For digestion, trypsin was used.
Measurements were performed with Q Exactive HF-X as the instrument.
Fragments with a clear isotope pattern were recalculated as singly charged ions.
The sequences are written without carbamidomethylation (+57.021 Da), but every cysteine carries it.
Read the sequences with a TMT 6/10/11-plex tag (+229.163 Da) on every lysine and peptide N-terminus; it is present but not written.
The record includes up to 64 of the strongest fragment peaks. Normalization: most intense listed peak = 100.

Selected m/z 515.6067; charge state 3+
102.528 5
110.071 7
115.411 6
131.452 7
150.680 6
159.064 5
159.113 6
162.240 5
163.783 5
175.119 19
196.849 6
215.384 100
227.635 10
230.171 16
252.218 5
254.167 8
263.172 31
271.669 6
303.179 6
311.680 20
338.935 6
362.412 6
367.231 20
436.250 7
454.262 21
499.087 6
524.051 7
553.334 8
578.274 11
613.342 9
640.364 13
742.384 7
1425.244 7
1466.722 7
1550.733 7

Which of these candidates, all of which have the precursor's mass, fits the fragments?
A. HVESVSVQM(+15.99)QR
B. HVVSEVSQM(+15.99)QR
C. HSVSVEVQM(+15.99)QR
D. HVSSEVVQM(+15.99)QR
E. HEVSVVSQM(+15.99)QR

Best fit: C
Ion types: b and y; matched: 4 for A, 4 for B, 8 for C, 6 for D and 4 for E.

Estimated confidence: 0.99
Fragment annotation: 110.071 = imm(H), 175.119 = y1, 227.635 = b2 2+, 230.171 = cleaved tag, 303.179 = y2, 311.680 = b4-H2O 2+, 367.231 = b1, 436.250 = b2-H2O, 454.262 = b2, 553.334 = b3, 578.274 = y4, 613.342 = y5-CH4SO, 640.364 = b4, 742.384 = y6-CH4SO